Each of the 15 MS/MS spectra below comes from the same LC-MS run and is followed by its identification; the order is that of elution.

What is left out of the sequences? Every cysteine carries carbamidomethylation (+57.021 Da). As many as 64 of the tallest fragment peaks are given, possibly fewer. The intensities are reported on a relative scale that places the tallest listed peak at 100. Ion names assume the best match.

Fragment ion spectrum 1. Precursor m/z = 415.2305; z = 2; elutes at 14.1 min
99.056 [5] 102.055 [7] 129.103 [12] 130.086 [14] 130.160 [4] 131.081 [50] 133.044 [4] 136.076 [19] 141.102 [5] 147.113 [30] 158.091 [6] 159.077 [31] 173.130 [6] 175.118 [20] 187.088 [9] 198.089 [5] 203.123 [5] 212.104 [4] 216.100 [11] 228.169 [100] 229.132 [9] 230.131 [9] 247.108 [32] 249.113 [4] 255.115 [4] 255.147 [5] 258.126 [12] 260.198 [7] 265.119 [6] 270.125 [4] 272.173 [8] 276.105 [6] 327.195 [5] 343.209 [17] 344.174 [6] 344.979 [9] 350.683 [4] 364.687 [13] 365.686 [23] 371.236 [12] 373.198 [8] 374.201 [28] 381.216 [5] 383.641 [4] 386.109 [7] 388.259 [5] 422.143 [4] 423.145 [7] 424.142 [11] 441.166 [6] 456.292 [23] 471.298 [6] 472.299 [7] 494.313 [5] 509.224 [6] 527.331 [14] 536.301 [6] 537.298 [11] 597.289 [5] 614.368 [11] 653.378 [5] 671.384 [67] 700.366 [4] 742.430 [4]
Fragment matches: 131.081 a2, 158.091 y1-NH3, 159.077 b2, 175.118 y1, 198.089 b3-H2O, 216.100 b3, 255.147 y2-NH3, 272.173 y2, 327.195 y7-H2O++, 343.209 y3, 456.292 y4, 527.331 y5, 614.368 y6, 653.378 y7-H2O, 671.384 y7, 742.430 y8
Proposed peptide: SAGSALAPR, confident
Modified residues: none
Formula: C34H60N12O12
Intensity explained: 35%
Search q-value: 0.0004

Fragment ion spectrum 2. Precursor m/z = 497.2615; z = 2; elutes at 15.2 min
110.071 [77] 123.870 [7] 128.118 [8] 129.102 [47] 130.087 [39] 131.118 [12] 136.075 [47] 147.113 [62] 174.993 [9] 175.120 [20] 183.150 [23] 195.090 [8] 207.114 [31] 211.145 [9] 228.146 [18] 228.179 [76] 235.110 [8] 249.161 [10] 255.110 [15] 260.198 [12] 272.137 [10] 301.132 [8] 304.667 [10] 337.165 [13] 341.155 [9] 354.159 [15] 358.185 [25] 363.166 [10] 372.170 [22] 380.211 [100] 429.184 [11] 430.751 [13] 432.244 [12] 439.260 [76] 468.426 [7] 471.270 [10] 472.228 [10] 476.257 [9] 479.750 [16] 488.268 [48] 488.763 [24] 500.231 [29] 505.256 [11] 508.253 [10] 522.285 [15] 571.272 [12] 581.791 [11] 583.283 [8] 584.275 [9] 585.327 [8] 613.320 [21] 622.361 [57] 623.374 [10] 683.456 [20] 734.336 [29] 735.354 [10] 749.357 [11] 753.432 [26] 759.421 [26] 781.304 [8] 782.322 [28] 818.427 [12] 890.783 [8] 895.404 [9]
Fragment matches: 110.071 Imm-H, 129.102 y1-H2O, 130.087 y1-NH3, 136.075 Imm-Y, 147.113 y1, 195.090 int(HG), 207.114 a2, 235.110 b2, 260.198 y2, 301.132 int(YH), 337.165 int(HGAA), 354.159 b3-H2O, 363.166 int(GAAY), 372.170 b3, 380.211 y7++, 429.184 b4, 488.268 prec-H2O++, 500.231 b5, 571.272 b6, 622.361 y6, 734.336 b7, 759.421 y7
Proposed peptide: AYHGAAYLK, confident
Modified residues: none
Formula: C47H68N12O12
Intensity explained: 51%
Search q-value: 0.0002

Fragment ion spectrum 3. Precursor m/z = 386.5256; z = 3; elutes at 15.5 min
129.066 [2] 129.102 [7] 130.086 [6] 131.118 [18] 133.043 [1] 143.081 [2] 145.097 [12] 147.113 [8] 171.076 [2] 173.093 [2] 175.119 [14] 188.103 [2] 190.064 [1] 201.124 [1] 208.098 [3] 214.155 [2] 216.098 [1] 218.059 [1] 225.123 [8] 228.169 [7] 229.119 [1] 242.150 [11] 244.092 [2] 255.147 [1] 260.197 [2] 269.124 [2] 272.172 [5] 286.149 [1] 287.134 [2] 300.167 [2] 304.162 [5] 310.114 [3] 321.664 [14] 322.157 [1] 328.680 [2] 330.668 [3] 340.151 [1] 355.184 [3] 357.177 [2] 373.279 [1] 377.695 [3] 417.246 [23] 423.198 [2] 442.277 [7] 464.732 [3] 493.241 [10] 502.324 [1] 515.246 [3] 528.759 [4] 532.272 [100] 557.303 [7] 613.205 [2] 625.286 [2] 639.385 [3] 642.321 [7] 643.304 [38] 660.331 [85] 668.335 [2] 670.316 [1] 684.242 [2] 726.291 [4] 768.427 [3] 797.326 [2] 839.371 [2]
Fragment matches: 129.102 y1-H2O, 130.086 y1-NH3, 133.043 Imm-C(cam), 145.097 a2, 147.113 y1, 173.093 b2, 260.197 y2, 373.279 y3, 464.732 y7++, 493.241 y8++, 502.324 y4, 528.759 y9++, 639.385 y5, 768.427 y6
Proposed peptide: TAGCEHELLK, probable
Modified residues: only the fixed ones
Formula: C48H80N14O17S
Intensity explained: 13%
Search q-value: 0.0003

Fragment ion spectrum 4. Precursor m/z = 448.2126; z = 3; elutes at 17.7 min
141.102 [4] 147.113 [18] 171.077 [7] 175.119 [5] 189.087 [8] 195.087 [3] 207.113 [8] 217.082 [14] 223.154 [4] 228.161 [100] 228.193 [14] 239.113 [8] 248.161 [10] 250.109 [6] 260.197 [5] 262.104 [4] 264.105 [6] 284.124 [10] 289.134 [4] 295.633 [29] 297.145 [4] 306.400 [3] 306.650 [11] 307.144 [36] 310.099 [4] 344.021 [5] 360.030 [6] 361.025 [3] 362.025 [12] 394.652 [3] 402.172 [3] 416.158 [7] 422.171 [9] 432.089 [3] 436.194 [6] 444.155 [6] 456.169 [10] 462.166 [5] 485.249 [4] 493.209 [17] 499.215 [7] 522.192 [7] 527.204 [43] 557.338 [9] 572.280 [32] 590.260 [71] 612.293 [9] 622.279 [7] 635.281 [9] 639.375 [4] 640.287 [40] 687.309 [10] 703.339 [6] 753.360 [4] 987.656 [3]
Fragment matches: 147.113 y1, 195.087 int(HG), 239.113 b2, 264.105 b5++, 284.124 int(PAD), 289.134 y2-H2O, 295.633 y5++, 307.144 y2, 422.171 y3, 444.155 int(PADC), 456.169 b4, 493.209 y4, 527.204 b5, 590.260 y5, 612.293 y11-H2O++, 622.279 b6-H2O, 640.287 b6, 703.339 y6, 753.360 b7
Proposed peptide: THGCAILPADCK, confident
Modified residues: only the fixed ones
Formula: C55H91N17O18S2
Intensity explained: 49%
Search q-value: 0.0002

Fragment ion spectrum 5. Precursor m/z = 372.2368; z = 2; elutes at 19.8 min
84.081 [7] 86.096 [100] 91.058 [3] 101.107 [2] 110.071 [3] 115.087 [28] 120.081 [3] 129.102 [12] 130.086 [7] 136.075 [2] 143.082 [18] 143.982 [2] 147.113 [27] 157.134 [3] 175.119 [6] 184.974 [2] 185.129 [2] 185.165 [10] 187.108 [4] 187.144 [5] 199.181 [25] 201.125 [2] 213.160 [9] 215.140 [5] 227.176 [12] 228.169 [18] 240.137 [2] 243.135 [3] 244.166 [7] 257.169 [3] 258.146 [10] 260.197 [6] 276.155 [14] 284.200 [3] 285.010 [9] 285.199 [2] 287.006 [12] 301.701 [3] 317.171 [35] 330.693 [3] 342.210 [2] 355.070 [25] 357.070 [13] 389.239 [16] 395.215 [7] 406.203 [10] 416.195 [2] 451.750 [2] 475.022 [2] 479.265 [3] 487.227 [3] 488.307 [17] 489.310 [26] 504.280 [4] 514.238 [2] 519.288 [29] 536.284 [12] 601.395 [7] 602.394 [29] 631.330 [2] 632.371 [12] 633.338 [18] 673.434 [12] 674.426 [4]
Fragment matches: 84.081 Imm-K-NH3, 86.096 Imm-L/I, 101.107 Imm-K, 115.087 a2, 129.102 y1-H2O, 130.086 y1-NH3, 143.082 b2, 147.113 y1, 228.169 a3, 258.146 y2-H2O, 276.155 y2, 389.239 y3, 488.307 y4, 601.395 y5
Proposed peptide: AAIVLEK, probable
Modified residues: none
Formula: C34H62N8O10
Intensity explained: 41%
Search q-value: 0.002

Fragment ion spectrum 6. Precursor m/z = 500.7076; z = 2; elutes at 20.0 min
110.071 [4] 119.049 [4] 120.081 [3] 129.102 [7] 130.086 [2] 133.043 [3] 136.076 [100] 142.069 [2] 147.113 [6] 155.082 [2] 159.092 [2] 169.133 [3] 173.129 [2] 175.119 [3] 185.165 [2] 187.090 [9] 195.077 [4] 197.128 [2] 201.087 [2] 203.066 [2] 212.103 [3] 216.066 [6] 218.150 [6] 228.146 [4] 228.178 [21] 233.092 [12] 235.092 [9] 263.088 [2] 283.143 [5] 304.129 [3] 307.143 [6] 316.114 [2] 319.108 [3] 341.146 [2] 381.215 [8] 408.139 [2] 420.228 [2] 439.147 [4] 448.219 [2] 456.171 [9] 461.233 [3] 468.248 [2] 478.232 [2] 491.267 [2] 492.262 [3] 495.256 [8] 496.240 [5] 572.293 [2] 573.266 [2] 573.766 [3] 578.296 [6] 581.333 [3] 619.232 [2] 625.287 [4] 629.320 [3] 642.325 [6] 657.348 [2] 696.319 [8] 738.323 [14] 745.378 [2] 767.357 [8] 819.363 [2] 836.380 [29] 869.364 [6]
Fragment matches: 129.102 y1-H2O, 130.086 y1-NH3, 133.043 Imm-C(cam), 147.113 y1, 235.092 a2, 263.088 b2, 307.143 y2, 420.228 y3, 491.267 y4, 578.296 y5, 738.323 y6, 869.364 y7
Proposed peptide: MMCSALCK, probable
Modified residues: only the fixed ones
Formula: C38H69N11O12S4
Intensity explained: 16%
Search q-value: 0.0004

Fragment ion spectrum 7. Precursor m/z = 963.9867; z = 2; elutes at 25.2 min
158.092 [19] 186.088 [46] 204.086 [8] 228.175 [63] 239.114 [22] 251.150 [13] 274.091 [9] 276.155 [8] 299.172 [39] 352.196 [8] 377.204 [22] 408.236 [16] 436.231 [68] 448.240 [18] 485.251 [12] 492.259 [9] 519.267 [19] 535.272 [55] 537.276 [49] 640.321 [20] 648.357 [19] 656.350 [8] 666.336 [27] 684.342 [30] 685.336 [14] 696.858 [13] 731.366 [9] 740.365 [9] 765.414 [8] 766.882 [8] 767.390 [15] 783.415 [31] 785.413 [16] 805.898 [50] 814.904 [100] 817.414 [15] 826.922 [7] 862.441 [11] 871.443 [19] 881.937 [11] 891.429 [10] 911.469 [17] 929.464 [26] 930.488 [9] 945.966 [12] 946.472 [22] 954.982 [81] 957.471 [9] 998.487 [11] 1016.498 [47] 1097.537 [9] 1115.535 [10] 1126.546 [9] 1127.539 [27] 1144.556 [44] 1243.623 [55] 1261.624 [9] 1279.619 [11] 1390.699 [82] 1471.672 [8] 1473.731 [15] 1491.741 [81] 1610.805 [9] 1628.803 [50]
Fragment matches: 158.092 a2, 186.088 b2, 239.114 int(HT), 251.150 int(IH), 276.155 y2, 299.172 b3, 352.196 int(IHT), 377.204 y3, 408.236 a4, 436.231 b4, 448.240 y4, 485.251 int(HTFV), 519.267 b5-H2O, 535.272 y5, 537.276 b5, 640.321 b12++, 648.357 y6, 656.350 a6, 666.336 b6-H2O, 684.342 b6, 696.858 b13++, 731.366 b14-H2O++, 740.365 b14++, 765.414 b7-H2O, 766.882 b15-H2O++, 783.415 b7, 785.413 y7, 805.898 y15-H2O++, 814.904 y15++, 817.414 b16-H2O++, 862.441 y16-H2O++, 871.443 y16++, 881.937 b17-H2O++, 911.469 b8, 929.464 y9, 954.982 prec-H2O++, 1016.498 y10, 1126.546 y11-H2O, 1127.539 y11-NH3, 1144.556 y11, 1243.623 y12, 1261.624 b12-H2O, 1279.619 b12, 1390.699 y13, 1473.731 y14-H2O, 1491.741 y14, 1610.805 y15-H2O, 1628.803 y15
Proposed peptide: NAIHTFVQSGSHLSATEK, confident
Modified residues: none
Formula: C83H131N25O28
Intensity explained: 86%
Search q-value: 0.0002

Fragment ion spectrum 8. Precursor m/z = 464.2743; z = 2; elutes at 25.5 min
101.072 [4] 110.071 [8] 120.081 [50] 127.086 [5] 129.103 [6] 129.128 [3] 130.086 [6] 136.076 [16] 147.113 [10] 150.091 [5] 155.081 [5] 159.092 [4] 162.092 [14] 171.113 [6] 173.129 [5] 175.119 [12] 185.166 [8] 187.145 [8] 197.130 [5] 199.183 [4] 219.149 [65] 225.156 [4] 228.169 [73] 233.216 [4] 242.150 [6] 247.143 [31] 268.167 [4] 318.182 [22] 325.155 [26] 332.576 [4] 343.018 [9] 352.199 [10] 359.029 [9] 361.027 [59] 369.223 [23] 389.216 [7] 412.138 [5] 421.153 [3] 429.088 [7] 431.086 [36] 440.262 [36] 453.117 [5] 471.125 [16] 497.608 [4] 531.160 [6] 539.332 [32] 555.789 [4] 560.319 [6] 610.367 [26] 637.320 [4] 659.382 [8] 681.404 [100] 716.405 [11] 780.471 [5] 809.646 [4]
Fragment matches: 120.081 Imm-F, 171.113 int(VA), 175.119 y1, 219.149 a2, 242.150 int(VAA), 247.143 b2, 268.167 int(VAP), 318.182 b3, 352.199 y3-NH3, 369.223 y3, 389.216 b4, 440.262 y4, 539.332 y5, 610.367 y6, 681.404 y7, 780.471 y8
Proposed peptide: FVAAVAPPR, confident
Modified residues: none
Formula: C44H70N12O10
Intensity explained: 51%
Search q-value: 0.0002

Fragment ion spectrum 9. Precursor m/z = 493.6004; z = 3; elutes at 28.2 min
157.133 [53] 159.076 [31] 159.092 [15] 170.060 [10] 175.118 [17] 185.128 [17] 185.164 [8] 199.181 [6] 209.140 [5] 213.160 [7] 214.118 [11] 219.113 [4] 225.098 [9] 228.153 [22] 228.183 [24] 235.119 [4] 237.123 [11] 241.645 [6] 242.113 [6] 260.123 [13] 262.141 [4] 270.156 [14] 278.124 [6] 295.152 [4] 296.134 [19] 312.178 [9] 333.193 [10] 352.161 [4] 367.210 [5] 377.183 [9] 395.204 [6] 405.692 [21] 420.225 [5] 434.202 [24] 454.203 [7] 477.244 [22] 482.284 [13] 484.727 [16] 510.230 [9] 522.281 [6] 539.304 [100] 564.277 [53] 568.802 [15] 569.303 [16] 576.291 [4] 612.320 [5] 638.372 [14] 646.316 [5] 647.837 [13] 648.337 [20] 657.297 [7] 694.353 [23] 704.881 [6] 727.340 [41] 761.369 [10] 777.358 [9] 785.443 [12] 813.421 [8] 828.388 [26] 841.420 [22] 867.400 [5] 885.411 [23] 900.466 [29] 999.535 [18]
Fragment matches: 157.133 a2, 175.118 y1, 185.128 b2, 214.118 int(VGG), 241.645 y4++, 270.156 y5++, 278.124 int(ASH-H2O), 295.152 y2-NH3, 296.134 int(ASH), 312.178 y2, 352.161 int(HVD), 395.204 int(ASHV), 482.284 y4, 522.281 y5-NH3, 539.304 y5, 568.802 y10++, 569.303 y10++ 13C, 612.320 y11++, 638.372 y6, 647.837 y12++, 648.337 y12++ 13C, 694.353 b7, 785.443 y7, 813.421 a8, 841.420 b8, 900.466 y8, 999.535 y9
Proposed peptide: ALASHVDFVGGLHR, confident
Modified residues: none
Formula: C66H103N21O18
Intensity explained: 49%
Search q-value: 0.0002

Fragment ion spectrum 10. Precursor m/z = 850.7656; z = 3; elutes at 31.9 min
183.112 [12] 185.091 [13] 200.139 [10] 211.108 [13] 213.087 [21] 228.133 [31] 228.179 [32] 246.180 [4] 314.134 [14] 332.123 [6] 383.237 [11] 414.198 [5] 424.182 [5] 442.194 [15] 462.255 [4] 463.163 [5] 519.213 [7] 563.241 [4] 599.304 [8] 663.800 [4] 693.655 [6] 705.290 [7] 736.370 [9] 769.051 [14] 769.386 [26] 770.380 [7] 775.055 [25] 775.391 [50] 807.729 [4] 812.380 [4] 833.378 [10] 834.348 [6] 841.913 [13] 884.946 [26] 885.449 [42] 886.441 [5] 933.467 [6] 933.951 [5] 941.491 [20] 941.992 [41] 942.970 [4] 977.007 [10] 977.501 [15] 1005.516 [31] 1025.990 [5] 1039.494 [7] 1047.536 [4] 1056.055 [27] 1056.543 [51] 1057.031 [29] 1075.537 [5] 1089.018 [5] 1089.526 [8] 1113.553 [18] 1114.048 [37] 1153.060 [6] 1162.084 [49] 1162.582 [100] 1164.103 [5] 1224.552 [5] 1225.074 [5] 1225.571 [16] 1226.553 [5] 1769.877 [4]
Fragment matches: 200.139 a2, 211.108 b2-NH3, 228.133 b2, 246.180 y2, 314.134 int(PDT), 383.237 y3, 442.194 int(PDTGA), 775.055 y21+++, 775.391 y21+++ 13C, 841.913 b16++, 884.946 y15++, 885.449 y15++ 13C, 941.491 y16++, 941.992 y16++ 13C, 977.007 y17++, 977.501 y17++ 13C, 1005.516 y18++, 1047.536 y19-NH3++, 1056.055 y19++, 1075.537 b20-H2O++, 1113.553 y20++, 1114.048 y20++ 13C, 1153.060 b21++, 1162.084 y21++, 1162.582 y21++ 13C
Proposed peptide: INPDTGAISTQAELDRENLEHVK, probable
Modified residues: none
Formula: C107H176N32O40
Intensity explained: 62%
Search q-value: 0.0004

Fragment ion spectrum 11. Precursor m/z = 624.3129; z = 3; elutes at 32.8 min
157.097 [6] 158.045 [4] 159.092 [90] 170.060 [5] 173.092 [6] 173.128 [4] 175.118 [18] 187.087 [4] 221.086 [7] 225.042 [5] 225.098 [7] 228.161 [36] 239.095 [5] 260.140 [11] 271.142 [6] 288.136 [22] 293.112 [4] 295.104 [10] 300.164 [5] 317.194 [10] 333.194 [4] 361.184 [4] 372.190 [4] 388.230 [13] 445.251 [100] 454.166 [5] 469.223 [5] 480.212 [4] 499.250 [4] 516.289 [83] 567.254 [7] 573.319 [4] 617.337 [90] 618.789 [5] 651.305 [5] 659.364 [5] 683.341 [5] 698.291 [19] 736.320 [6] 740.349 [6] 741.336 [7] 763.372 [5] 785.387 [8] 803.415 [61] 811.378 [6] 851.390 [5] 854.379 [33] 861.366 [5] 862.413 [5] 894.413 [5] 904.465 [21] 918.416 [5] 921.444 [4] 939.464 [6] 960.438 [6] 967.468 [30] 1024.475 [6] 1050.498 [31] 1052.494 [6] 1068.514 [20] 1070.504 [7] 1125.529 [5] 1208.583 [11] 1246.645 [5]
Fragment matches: 157.097 b2, 159.092 Imm-W, 173.092 int(TA), 175.118 y1, 225.098 int(SH), 260.140 a3, 271.142 int(AGAA), 288.136 b3, 300.164 y3-NH3, 317.194 y3, 388.230 y4, 445.251 y5, 454.166 int(SHDN), 469.223 int(MLSH), 516.289 y6, 617.337 y7, 618.789 b11-H2O++, 683.341 y13-H2O++, 803.415 y8, 854.379 b8, 904.465 y9, 967.468 b9, 1050.498 b10-H2O, 1068.514 b10
Proposed peptide: GVMLSHDNITWTAGAAAR, confident
Modified residues: none
Formula: C80H127N25O25S
Intensity explained: 72%
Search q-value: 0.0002

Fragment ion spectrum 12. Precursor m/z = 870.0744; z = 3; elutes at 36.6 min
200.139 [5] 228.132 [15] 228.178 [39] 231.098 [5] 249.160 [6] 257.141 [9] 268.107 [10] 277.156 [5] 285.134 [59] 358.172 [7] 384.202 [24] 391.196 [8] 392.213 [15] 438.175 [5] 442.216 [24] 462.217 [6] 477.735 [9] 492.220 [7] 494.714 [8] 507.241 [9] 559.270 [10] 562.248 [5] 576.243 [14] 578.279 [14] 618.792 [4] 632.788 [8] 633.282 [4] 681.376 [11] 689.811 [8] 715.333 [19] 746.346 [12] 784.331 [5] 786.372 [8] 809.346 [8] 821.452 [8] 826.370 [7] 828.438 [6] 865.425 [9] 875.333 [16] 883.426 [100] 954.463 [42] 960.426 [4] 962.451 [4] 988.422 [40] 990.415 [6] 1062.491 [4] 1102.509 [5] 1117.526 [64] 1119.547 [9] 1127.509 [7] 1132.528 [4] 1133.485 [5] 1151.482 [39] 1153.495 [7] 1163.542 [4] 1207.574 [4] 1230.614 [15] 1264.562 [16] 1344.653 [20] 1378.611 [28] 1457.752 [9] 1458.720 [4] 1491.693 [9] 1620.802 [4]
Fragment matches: 200.139 int(LN-CO), 228.132 int(LN), 249.160 int(LY-CO), 257.141 a2, 277.156 int(LY), 285.134 b2, 358.172 y7++, 384.202 b3, 391.196 int(YLN), 392.213 y4, 438.175 b7++, 442.216 y9++, 477.735 y10++, 492.220 int(PAHAD), 494.714 b8++, 507.241 y5, 559.270 y11++, 576.243 b9++, 578.279 y6, 632.788 b10++, 689.811 b11++, 715.333 y7, 746.346 b12++, 786.372 y8, 865.425 y9-H2O, 875.333 b7, 883.426 y9, 954.463 y10, 960.426 a8, 988.422 b8, 1117.526 y11, 1151.482 b9, 1230.614 y12, 1264.562 b10, 1344.653 y13, 1378.611 b11, 1457.752 y14, 1491.693 b12, 1620.802 y15
Proposed peptide: FHVSEDCLYLNIYAPAHADTGSK, confident
Modified residues: only the fixed ones
Formula: C116H170N30O37S
Intensity explained: 80%
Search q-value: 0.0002

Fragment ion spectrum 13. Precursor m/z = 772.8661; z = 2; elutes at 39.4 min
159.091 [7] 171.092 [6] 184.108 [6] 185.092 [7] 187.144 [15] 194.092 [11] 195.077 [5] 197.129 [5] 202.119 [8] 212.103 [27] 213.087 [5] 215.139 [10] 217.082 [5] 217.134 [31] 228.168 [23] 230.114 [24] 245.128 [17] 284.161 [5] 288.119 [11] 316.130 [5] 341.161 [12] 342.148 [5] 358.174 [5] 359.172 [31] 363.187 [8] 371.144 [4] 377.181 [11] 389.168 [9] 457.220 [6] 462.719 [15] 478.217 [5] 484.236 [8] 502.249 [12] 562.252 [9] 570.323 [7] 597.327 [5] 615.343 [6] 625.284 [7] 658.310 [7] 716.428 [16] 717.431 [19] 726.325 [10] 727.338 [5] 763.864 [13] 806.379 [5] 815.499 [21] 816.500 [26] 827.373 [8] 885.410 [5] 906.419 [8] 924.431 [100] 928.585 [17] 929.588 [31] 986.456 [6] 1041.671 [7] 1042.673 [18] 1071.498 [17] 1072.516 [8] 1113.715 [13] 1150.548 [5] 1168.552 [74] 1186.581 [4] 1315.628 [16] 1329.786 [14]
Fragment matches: 202.119 a2, 212.103 b2-H2O, 213.087 b2-NH3, 217.082 int(SE), 217.134 int(FP-CO), 230.114 b2, 245.128 int(FP), 359.172 b3-H2O, 363.187 y3, 377.181 b3, 462.719 y8++, 478.217 y4, 562.252 int(PTTFD), 625.284 y5, 658.310 y11++, 726.325 y6, 763.864 prec-H2O++, 827.373 y7, 906.419 y8-H2O, 924.431 y8, 1071.498 y9, 1150.548 y10-H2O, 1168.552 y10, 1315.628 y11
Proposed peptide: QTFPFPTTFDSEK, confident
Modified residues: none
Formula: C72H101N15O23
Intensity explained: 53%
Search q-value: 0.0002
Probable second peptide in the scan: ITSEALLVTQQLVK (2+), giving 215.139 b2, 502.249 b5, 716.428 y6, 815.499 y7, 928.585 y8, 1041.671 y9

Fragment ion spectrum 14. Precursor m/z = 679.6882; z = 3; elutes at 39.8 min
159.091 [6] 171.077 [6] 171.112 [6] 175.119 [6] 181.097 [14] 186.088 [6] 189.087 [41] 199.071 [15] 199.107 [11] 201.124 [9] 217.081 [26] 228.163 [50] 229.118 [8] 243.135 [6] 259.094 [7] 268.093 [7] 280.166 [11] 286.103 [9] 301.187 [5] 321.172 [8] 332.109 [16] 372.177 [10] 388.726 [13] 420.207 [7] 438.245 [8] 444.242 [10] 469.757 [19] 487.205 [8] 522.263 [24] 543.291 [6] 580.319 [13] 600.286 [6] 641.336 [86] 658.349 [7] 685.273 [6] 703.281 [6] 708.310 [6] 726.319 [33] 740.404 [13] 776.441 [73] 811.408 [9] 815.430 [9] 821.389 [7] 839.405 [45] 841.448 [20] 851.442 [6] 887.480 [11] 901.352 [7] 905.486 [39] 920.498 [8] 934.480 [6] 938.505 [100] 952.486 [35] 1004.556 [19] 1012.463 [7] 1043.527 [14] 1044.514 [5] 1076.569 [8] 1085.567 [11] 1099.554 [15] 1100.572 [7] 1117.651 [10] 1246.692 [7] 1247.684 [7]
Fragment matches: 159.091 Imm-W, 171.112 int(PT-CO), 175.119 y1, 181.097 int(PT-H2O), 186.088 int(QG), 199.107 int(PT), 201.124 int(TV), 321.172 y6++, 420.207 b7++, 469.757 y9++, 543.291 y10++, 641.336 y6, 708.310 b6-H2O, 726.319 b6, 740.404 y7, 811.408 a7, 821.389 b7-H2O, 839.405 b7, 841.448 y8, 920.498 y9-H2O, 934.480 b8-H2O, 938.505 y9, 952.486 b8, 1085.567 y10, 1099.554 b9
Proposed peptide: HTWETALLFPTVPSQGPR, probable
Modified residues: none
Formula: C94H141N25O26
Intensity explained: 47%
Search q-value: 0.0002
Probable second peptide in the scan: DTSEDIEELVEPVAAHGPK (3+), giving 217.081 b2, 301.187 y3, 438.245 y4, 580.319 y6, 776.441 y8, 905.486 y9, 1004.556 y10

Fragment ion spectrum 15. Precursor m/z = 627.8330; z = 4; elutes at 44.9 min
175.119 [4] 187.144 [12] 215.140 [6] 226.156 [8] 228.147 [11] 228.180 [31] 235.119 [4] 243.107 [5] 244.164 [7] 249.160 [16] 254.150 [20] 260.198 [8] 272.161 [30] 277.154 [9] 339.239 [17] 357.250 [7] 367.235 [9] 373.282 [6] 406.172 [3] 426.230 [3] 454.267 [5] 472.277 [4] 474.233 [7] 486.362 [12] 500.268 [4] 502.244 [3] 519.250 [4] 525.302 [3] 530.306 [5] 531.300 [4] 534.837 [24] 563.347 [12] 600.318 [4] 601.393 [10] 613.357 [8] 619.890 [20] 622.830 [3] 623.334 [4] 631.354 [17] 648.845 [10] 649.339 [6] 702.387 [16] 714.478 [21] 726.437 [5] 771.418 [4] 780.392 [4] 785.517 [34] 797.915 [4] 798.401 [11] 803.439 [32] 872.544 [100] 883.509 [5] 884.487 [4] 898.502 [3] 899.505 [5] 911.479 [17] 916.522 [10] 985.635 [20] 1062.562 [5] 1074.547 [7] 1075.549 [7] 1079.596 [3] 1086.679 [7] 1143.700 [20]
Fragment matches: 175.119 y1, 243.107 int(GAN), 406.172 int(GANY), 426.230 b4, 530.306 y4, 531.300 y9-H2O++, 623.334 prec-H2O++++, 631.354 y5, 702.387 y6, 780.392 b8-H2O, 798.401 b8, 803.439 y7, 884.487 y16++, 898.502 y8-H2O, 899.505 y8-NH3, 911.479 b9, 916.522 y8, 1062.562 y9-NH3, 1074.547 b10, 1075.549 b10 13C, 1079.596 y9
Proposed peptide: IPSQIDSGLYLGANYLTATQNLR, confident
Modified residues: none
Formula: C111H178N30O36
Intensity explained: 23%
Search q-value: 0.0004

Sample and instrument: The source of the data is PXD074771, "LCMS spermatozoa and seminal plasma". The sample material stems from Equus caballus. Sample details: material: spermatozoa (semen pellet). Enzyme: trypsin. The peptide ions were fragmented by HCD; the mass spectrometer was Q Exactive HF.